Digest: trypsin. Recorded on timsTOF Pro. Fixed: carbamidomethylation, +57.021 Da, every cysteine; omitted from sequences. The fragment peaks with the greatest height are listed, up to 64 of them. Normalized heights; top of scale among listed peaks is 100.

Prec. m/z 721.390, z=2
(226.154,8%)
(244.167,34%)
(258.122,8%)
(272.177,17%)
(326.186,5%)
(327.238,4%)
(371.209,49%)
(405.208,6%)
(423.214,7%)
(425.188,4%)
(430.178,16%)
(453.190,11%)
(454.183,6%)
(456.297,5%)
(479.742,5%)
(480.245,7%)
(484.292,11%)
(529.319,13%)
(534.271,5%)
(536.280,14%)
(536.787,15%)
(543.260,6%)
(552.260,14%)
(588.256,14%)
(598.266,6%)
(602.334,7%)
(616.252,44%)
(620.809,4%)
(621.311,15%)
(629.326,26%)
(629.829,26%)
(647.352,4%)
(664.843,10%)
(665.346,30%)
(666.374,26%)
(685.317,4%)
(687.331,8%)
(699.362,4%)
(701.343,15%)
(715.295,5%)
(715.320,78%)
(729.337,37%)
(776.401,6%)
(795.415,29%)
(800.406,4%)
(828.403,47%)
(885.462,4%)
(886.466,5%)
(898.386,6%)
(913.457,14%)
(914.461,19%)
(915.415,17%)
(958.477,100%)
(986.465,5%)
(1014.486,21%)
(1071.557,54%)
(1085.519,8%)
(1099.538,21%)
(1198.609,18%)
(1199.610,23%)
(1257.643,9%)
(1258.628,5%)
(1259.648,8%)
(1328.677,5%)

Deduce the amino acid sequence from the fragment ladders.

Precursor m/z 721.390, charge 2+, neutral mass 1440.765 Da.

The y series goes from the C-terminus, and its starting value is water plus a proton (19.018):
y2 244.167: +225.149 = possibly K + P (order not shown)
y4 529.319: +285.152 = possibly E + R, or V + W (order not shown)
y5 666.374: +137.055 = H
y6 795.415: +129.041 = E
y7 958.477: +163.062 = Y
y8 1071.557: +113.080 = L/I
y9 1257.643: +186.086 = W
y10 1328.677: +71.034 = A
Step from the last y ion to MH+: 113.10 = L/I

b fragments, read from the N-terminus, starting with one proton (1.007):
b 371.209: +370.202 = a gap, left open
b 484.292: +113.083 = L/I
b 647.352: +163.060 = Y
b 776.401: +129.049 = E
b 913.457: +137.056 = H
b 1099.538: +186.081 = W
b 1198.609: +99.071 = V
Beyond the last b ion, up to the whole peptide (MH+, less water): 225.15 = possibly K + P (order not shown)

What the steps support is LAWLYEHWV(225.149 Da); they leave the rest open. L = Leu or Ile.

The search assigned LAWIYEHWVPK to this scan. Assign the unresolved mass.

225.149 Da is PK, whose residues add up to 225.148.
Its calculated mass is 1440.755 Da, and the precursor gives 1440.765.

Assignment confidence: 99%
Assignments: {"y2-H2O": 226.154, "y2": 244.167, "internal AW": 258.122, "b3": 371.209, "internal HWV": 423.214, "internal EHW": 453.190, "a4": 456.297, "y7++": 479.742, "y7++ 13C": 480.245, "b4": 484.292, "y4": 529.319, "internal AWIY": 534.271, "y8++": 536.280, "y8++ 13C": 536.787, "internal IYEH": 543.260, "internal EHWV": 552.260, "internal YEHW": 616.252, "y9-NH3++": 620.809, "y9++": 629.326, "y9++ 13C": 629.829, "b5": 647.352, "y10++": 664.843, "y5": 666.374, "b6": 776.401, "y6": 795.415, "a7": 885.462, "b7": 913.457, "y7": 958.477, "y8": 1071.557, "b8": 1099.538, "b9": 1198.609, "b9 13C": 1199.610, "y9": 1257.643, "y10": 1328.677}